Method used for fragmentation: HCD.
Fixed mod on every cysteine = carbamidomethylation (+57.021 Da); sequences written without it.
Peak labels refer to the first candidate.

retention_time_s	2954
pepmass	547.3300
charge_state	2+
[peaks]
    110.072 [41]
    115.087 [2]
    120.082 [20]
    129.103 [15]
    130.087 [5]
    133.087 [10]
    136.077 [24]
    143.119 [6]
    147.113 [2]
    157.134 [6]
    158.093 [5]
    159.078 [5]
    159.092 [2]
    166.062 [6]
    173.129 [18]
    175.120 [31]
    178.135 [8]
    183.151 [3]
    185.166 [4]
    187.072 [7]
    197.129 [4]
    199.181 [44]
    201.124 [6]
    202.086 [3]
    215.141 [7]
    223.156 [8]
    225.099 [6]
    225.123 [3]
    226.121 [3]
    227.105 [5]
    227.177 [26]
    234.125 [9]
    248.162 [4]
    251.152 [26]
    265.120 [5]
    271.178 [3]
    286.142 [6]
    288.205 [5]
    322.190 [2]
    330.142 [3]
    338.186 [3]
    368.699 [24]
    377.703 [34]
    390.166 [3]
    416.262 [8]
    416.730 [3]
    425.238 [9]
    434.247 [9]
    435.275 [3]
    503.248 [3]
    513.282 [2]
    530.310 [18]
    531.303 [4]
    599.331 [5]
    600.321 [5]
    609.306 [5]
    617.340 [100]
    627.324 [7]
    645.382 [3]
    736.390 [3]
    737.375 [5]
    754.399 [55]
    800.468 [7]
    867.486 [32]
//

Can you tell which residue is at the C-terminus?
Arginine (R)

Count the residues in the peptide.
It has 9 residues.

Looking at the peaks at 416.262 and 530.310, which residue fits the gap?
It works out to 114.048, which fits asparagine (N) (residue mass 114.043).

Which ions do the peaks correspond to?
110.072 (H immonium); 158.093 (y1-NH3); 175.120 (y1); 199.181 (a2); 202.086 (int(SN)); 223.156 (int(LH-CO)); 225.099 (int(HS)); 227.177 (b2); 251.152 (int(LH)); 271.178 (y2-NH3); 288.205 (y2); 330.142 (int(SNQ)); 338.186 (int(LHS)); 368.699 (y6-H2O²⁺); 377.703 (y6²⁺); 416.262 (y3); 425.238 (y7-H2O²⁺); 434.247 (y7²⁺); 513.282 (y4-NH3); 530.310 (y4); 599.331 (y5-H2O); 617.340 (y5); 736.390 (y6-H2O); 737.375 (y6-NH3); 754.399 (y6); 867.486 (y7)

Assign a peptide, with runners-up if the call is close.
LLLHSNQLR - 99%

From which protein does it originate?
Podocan (PODN, Q7Z5L7), residues 338 to 346.

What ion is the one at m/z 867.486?
The ion y7 gives the peak at m/z 867.486; it corresponds to the last 7 residues (LHSNQLR), charge 1+.

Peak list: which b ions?
b2.

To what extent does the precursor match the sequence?
The m/z calculates to 547.3275, so the error is +4.6 ppm.